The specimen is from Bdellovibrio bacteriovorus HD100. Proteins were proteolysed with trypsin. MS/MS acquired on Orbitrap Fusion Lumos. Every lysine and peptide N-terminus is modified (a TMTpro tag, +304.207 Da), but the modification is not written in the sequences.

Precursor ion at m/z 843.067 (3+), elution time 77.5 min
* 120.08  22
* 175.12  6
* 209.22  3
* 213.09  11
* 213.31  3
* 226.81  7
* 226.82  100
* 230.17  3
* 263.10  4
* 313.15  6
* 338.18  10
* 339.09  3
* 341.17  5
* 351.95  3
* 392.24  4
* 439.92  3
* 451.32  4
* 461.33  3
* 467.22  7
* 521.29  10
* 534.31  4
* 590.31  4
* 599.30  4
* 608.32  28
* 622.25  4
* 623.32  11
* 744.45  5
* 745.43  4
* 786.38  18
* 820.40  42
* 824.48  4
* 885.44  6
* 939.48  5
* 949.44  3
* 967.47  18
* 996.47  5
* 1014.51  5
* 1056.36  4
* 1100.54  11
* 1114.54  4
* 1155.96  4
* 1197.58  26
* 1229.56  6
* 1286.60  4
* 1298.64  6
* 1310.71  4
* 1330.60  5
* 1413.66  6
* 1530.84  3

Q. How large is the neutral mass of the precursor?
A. 2526.179 Da, from (m/z − 1.00728) × 3.

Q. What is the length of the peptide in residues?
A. 19 amino acid residues.

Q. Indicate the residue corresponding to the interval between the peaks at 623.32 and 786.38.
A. Difference 163.06, in line with tyrosine (Y) (residue mass 163.06).

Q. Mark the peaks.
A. 120.08: F immonium | 175.12: y1 | 213.09: internal PD | 263.10: internal DF | 313.15: internal PSQ | 338.18: y2 | 392.24: b1 | 467.22: y3 | 521.29: b2 | 590.31: b3-H2O | 599.30: y10++ | 608.32: b3 | 622.25: internal PDFFD | 623.32: y5 | 786.38: y6 | 820.40: b5 | 885.44: y7 | 939.48: a6 | 967.47: b6 | 996.47: y8-NH3 | 1100.54: y9 | 1114.54: b7 | 1197.58: y10 | 1229.56: b8 | 1298.64: y11 | 1330.60: b9 | 1413.66: y12

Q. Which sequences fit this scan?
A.
1. SESPDFFDTPSQVYGVEYR: 99%

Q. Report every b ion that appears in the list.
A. b1, b2, b3, b5, b6, b7, b8 and b9.